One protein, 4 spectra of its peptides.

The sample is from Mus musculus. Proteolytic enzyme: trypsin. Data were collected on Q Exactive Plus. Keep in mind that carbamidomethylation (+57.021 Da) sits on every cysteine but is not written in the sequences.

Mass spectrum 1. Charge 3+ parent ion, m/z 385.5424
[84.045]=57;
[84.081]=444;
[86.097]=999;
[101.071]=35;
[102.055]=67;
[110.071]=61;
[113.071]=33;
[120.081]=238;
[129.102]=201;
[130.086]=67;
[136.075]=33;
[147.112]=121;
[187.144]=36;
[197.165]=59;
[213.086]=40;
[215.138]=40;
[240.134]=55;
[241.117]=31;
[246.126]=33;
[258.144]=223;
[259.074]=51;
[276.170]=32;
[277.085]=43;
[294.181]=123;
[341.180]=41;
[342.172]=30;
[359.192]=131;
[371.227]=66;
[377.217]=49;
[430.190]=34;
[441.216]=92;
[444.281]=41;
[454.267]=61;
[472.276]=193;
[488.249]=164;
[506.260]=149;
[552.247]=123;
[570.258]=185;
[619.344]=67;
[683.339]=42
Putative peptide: KETLLEM(+15.99)FK [99%]
Interpreted peaks: 147.11 is y1 | 294.18 is y2 | 441.22 is y3 | 570.26 is y4 | 683.34 is y5 | 342.17 is y5^2+ | 258.14 is b2 | 359.19 is b3 | 472.28 is b4 | 129.10 is y1-18 | 130.09 is y1-17 | 276.17 is y2-18 | 377.22 is y3-64 | 506.26 is y4-64 | 552.25 is y4-18 | 619.34 is y5-64 | 240.13 is b2-18 | 241.12 is b2-17 | 341.18 is b3-18 | 454.27 is b4-18 | 444.28 is a4 | 187.14 is internal TL-28 | 215.14 is internal TL | 259.07 is internal EM(+15.99)-18 | 277.09 is internal EM(+15.99) | 84.05 is imm. E-18 | 84.08 is imm. K-17 | 86.10 is imm. L/I | 102.06 is imm. E | 120.08 is imm. F

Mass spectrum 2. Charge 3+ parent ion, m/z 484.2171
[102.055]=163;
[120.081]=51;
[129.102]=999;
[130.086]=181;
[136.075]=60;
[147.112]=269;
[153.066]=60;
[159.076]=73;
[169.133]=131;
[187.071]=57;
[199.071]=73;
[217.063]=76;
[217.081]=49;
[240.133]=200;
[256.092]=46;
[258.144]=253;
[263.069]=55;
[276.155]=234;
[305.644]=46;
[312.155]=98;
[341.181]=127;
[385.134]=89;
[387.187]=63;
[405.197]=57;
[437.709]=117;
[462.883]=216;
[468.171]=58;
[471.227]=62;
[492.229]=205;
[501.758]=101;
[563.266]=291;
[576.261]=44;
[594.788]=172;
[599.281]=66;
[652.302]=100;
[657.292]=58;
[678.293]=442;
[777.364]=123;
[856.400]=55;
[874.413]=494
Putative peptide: M(+15.99)DGEKPVDASEEK [99%]
Interpreted peaks: 147.11 is y1 | 276.16 is y2 | 405.20 is y3 | 492.23 is y4 | 563.27 is y5 | 678.29 is y6 | 777.36 is y7 | 874.41 is y8 | 437.71 is y8^2+ | 501.76 is y9^2+ | 594.79 is y11^2+ | 652.30 is y12^2+ | 263.07 is b2 | 129.10 is y1-18 | 130.09 is y1-17 | 258.14 is y2-18 | 387.19 is y3-18 | 856.40 is y8-18 | 199.07 is b2-64 | 256.09 is b3-64 | 385.13 is b4-64 | 462.88 is prec-64^3+ | 159.08 is internal AS | 187.07 is internal GE | 217.08 is internal SE | 312.16 is internal PVD | 102.06 is imm. E

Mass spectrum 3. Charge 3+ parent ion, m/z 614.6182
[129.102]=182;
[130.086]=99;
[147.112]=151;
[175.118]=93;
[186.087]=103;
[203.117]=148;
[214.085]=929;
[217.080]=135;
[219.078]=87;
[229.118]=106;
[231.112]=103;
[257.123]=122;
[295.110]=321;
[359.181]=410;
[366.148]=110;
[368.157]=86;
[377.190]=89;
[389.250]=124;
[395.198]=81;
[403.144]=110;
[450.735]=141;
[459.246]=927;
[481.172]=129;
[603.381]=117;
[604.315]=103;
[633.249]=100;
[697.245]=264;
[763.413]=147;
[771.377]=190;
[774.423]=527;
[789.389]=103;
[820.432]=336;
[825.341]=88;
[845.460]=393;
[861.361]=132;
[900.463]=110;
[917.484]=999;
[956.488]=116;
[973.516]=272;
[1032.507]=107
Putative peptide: FM(+15.99)ADTDLDPGCTLNKK [99%]
Interpreted peaks: 147.11 is y1 | 389.25 is y3 | 603.38 is y5 | 763.41 is y6 | 820.43 is y7 | 917.48 is y8 | 459.25 is y8^2+ | 1032.51 is y9 | 295.11 is b2 | 366.15 is b3 | 481.17 is b4 | 697.25 is b6 | 129.10 is y1-18 | 130.09 is y1-17 | 900.46 is y8-17 | 450.74 is y8-17^2+ | 231.11 is b2-64 | 633.25 is b6-64 | 861.36 is b8-64 | 217.08 is internal DT | 219.08 is internal M(+15.99)A | 229.12 is internal DL | 403.14 is internal ADTD

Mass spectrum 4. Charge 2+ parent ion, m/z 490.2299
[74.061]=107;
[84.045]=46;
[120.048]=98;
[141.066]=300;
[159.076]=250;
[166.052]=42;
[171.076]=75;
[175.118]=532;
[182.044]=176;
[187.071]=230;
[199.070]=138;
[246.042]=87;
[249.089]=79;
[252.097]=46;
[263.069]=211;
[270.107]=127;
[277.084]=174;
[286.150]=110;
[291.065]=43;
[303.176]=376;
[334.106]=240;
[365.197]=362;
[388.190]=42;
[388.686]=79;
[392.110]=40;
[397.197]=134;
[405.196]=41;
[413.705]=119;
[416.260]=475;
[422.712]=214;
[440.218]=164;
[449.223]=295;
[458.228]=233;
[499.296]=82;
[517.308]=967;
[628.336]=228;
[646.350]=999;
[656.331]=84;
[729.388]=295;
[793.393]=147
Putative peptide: ADM(+15.99)ETLQR [99%]
Interpreted peaks: 175.12 is y1 | 303.18 is y2 | 416.26 is y3 | 517.31 is y4 | 646.35 is y5 | 793.39 is y6 | 397.20 is y6^2+ | 187.07 is b2 | 334.11 is b3 | 286.15 is y2-17 | 499.30 is y4-18 | 628.34 is y5-18 | 729.39 is y6-64 | 365.20 is y6-64^2+ | 388.19 is y6-18^2+ | 388.69 is y6-17^2+ | 270.11 is b3-64 | 159.08 is a2 | 458.23 is prec-64^2+ | 249.09 is internal M(+15.99)E-28 | 263.07 is internal DM(+15.99) | 277.08 is internal M(+15.99)E | 392.11 is internal DM(+15.99)E | 74.06 is imm. T | 84.05 is imm. E-18

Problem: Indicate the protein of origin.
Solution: Threonine--tRNA ligase 1, cytoplasmic (Tars1, Q9D0R2).

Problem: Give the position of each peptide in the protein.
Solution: MDGEKPVDASEEK (13-25), KETLLEMFK (222-230), ADMETLQR (288-295), FMADTDLDPGCTLNKK (645-660).

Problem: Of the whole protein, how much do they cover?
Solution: Out of 722 residues, 46; that is 6%.